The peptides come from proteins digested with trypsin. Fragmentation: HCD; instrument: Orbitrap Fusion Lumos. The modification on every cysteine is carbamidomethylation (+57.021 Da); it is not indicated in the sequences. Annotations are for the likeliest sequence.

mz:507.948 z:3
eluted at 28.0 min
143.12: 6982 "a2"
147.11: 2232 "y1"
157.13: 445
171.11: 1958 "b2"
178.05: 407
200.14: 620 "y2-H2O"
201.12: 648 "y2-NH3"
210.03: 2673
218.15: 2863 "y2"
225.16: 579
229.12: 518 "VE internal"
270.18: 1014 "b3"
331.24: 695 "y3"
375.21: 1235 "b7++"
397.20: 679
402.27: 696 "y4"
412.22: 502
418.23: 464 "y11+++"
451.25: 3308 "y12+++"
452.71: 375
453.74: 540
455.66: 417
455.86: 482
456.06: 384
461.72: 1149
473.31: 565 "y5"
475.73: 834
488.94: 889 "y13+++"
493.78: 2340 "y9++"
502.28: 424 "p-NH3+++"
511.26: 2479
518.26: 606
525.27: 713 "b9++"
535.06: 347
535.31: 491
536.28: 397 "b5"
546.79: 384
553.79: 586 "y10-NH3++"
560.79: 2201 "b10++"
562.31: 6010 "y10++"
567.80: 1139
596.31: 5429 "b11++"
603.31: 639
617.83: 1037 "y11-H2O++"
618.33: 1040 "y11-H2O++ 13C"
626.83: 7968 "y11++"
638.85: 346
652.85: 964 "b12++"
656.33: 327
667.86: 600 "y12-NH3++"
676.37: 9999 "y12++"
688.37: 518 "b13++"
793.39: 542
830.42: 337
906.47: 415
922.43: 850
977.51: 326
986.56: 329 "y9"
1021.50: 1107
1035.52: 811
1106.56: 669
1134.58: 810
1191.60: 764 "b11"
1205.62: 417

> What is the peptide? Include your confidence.
GLVEHGRNWAAIAK
Est. probability: 99%
Also possible: none